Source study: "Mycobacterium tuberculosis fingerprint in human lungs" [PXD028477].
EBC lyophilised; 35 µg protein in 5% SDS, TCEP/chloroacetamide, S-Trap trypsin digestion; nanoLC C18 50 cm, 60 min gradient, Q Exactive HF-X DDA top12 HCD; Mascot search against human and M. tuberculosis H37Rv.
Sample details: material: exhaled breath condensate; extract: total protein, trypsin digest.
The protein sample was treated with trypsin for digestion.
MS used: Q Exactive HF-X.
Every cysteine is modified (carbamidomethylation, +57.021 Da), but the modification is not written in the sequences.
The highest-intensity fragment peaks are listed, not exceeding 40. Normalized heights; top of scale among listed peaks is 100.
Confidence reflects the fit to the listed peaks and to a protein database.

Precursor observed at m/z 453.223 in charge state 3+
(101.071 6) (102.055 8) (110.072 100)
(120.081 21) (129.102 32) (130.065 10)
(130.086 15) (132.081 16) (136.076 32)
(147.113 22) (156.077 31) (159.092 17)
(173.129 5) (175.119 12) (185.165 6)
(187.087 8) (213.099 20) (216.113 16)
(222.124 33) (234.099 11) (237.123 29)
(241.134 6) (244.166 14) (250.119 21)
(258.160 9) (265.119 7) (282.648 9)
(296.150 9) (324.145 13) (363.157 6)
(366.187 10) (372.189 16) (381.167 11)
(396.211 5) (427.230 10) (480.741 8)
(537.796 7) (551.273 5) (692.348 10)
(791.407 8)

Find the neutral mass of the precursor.
From (m/z − 1.00728) × 3 we get 1356.647 Da.

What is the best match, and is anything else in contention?
#1 GWHWVGAHTLGH (high, 99%)

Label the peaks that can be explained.
110.072 = imm H, 156.077 = y1, 159.092 = imm W, 213.099 = y2, 216.113 = a2, 282.648 = y5^2+, 363.157 = b3-H2O, 372.189 = y10^3+, 381.167 = b3, 396.211 = y8^2+, 427.230 = y4, 692.348 = y7